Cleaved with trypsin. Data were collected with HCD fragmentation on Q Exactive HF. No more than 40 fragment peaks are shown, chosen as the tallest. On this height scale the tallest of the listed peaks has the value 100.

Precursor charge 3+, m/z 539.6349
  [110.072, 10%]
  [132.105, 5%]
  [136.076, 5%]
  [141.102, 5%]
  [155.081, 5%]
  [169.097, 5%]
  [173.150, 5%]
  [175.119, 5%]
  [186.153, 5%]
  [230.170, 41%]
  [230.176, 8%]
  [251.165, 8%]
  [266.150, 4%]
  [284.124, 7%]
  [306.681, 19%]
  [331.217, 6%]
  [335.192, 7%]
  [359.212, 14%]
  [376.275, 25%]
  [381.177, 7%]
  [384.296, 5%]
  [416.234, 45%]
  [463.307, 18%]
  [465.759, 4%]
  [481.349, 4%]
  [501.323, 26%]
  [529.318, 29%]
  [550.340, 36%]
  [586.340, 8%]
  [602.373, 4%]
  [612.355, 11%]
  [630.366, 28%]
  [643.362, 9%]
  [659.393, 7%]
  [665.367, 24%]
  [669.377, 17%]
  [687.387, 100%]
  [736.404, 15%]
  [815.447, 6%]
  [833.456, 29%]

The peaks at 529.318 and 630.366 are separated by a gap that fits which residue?
The observed gap, 101.048, agrees with the residue mass of threonine (T), 101.048.

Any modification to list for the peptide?
Yes, this peptide has a TMT 6/10/11-plex tag on the N-terminus and a TMT 6/10/11-plex tag on K12.

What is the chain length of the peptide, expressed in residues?
It has 12 residues.

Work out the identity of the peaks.
y1 376.275
y2 463.307
y3 550.340
y4 665.367
y5 736.404
y6 833.456
y7++ 465.759
b1 359.212
b2 416.234
b3 529.318
b4 630.366
b5 687.387
y6-H2O 815.447
b4-H2O 612.355
b5-H2O 669.377
a1 331.217
a3 501.323
a4 602.373
a5 659.393
int(PA-CO) 141.102
int(GP) 155.081
int(PA) 169.097
int(PPA) 266.150
int(PAD) 284.124
int(PPAD) 381.177
tag ion 230.170

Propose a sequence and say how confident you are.
[TMT6plex]-EGITGPPADSSK[TMT6plex]
P(correct): 0.99

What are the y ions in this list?
y1, y2, y3, y4, y5, y6 and y7.

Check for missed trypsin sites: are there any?
No.

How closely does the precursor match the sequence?
The theoretical value, m/z 539.6347, yields a relative error of +0.4 ppm.

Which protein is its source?
Calpastatin (CAST, P20810), residues 213 to 224.